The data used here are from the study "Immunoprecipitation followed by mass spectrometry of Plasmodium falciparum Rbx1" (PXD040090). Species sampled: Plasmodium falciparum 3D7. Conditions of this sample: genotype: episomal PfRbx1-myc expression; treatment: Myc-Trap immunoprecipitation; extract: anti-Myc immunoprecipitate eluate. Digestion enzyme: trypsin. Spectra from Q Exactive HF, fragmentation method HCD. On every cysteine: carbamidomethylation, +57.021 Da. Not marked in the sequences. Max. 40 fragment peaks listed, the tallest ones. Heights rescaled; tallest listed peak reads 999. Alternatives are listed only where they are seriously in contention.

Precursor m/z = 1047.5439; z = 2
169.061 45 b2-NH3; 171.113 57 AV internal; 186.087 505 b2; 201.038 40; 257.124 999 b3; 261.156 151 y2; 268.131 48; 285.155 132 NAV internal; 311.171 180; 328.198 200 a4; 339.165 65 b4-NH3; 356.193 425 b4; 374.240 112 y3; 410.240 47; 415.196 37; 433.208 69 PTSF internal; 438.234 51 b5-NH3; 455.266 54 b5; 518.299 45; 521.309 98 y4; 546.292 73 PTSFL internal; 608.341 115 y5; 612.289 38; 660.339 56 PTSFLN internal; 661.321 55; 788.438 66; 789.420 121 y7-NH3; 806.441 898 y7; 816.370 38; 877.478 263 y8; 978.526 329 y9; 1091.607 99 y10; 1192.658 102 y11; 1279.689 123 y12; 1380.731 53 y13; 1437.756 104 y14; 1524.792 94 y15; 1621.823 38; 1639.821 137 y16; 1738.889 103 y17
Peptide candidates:
1) ANAVVDSGTSTITAPTSFLNK, high
Modifications: none
Molecular formula: C90H148N24O33
Bonds covered: 17 of 20
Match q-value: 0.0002
Source protein: Plasmepsin IV (PMIV, Q8IM16)
Location: 330-350
Observed mass: 2093.073 Da